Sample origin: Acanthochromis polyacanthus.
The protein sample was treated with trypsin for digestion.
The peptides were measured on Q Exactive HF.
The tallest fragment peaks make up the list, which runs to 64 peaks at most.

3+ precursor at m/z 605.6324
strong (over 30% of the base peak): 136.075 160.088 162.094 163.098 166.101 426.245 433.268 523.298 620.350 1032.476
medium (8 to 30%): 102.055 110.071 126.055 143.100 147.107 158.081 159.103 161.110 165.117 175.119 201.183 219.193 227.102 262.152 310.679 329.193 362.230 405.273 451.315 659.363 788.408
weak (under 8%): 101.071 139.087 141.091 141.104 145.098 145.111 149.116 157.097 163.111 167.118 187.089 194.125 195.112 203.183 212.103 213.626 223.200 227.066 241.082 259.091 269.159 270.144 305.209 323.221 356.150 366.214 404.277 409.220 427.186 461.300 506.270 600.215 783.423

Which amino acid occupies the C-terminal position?
Arginine, R.

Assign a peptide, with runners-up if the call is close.
[iTRAQ8plex]-GAPEEEDYPPPPGR (99%)

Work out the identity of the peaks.
| m/z | ion |
|---|---|
| 175.119 | y1+ |
| 329.193 | y3+ |
| 426.245 | y4+ |
| 213.626 | y4++ |
| 523.298 | y5+ |
| 262.152 | y5++ |
| 620.350 | y6+ |
| 310.679 | y6++ |
| 362.230 | b1+ |
| 433.268 | b2+ |
| 659.363 | b4+ |
| 788.408 | b5+ |
| 1032.476 | b7+ |
| 409.220 | y4-NH3+ |
| 506.270 | y5-NH3+ |
| 405.273 | a2+ |
| 167.118 | internal PP-CO |
| 195.112 | internal PP |
| 227.102 | internal PE |
| 241.082 | internal EE-H2O |
| 259.091 | internal EE |
| 600.215 | internal PEEED |
| 102.055 | immonium E |
| 136.075 | immonium Y |
| 305.209 | intact tag |

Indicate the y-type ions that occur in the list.
y1, y3, y4, y5 and y6.